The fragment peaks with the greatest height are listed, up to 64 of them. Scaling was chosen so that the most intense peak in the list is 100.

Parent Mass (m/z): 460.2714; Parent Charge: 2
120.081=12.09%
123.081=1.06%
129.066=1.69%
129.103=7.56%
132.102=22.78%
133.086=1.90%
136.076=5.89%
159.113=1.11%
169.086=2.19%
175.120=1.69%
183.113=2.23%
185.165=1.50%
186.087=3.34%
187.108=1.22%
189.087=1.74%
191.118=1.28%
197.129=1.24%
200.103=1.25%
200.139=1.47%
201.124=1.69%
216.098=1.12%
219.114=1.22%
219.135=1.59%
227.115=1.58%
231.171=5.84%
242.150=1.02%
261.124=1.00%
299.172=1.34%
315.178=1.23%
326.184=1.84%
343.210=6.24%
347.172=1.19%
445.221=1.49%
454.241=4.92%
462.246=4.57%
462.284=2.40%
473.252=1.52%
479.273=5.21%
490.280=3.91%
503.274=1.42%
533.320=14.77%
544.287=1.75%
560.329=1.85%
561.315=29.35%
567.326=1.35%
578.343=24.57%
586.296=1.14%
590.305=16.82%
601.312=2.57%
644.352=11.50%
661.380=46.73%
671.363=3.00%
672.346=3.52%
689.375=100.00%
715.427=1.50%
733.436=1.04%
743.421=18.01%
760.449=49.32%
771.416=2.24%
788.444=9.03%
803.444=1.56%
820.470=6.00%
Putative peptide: VSRFAQVI
Chance of being right: 99%
Modified residues: none; Molecular formula: C42H70N12O11; Bonds covered: 7 of 7; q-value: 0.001; Species: Homo sapiens; Precursor neutral mass: 918.528 Da
Peak annotations:
120.081=12.09% imm. F
123.081=1.06% none
129.066=1.69% none
129.103=7.56% none
132.102=22.78% y1
133.086=1.90% none
136.076=5.89% none
159.113=1.11% a2
169.086=2.19% none
175.120=1.69% none
183.113=2.23% none
185.165=1.50% none
186.087=3.34% none
187.108=1.22% b2
189.087=1.74% none
191.118=1.28% int FA-CO
197.129=1.24% none
200.103=1.25% int AQ
200.139=1.47% none
201.124=1.69% none
216.098=1.12% none
219.114=1.22% int FA
219.135=1.59% none
227.115=1.58% none
231.171=5.84% y2
242.150=1.02% none
261.124=1.00% none
299.172=1.34% int AQV
315.178=1.23% none
326.184=1.84% b3-NH3
343.210=6.24% b3
347.172=1.19% int FAQ
445.221=1.49% none
454.241=4.92% none
462.246=4.57% int SRFA
462.284=2.40% a4
473.252=1.52% b4-NH3
479.273=5.21% none
490.280=3.91% b4
503.274=1.42% int RFAQ
533.320=14.77% a5
544.287=1.75% b5-NH3
560.329=1.85% none
561.315=29.35% b5
567.326=1.35% none
578.343=24.57% none
586.296=1.14% none
590.305=16.82% none
601.312=2.57% none
644.352=11.50% none
661.380=46.73% a6
671.363=3.00% b6-H2O
672.346=3.52% b6-NH3
689.375=100.00% b6
715.427=1.50% none
733.436=1.04% y6
743.421=18.01% none
760.449=49.32% a7
771.416=2.24% b7-NH3
788.444=9.03% b7
803.444=1.56% y7-NH3
820.470=6.00% y7

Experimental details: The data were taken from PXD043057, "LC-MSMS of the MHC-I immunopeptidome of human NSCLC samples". Biological source: Homo sapiens. Sample details: material: lung tumor tissue; clinical group: non-small cell lung carcinoma; extract: MHC class I immunoprecipitation (W6/32), eluted peptides. These are peptides measured without any protease digest. Run on orbitrap.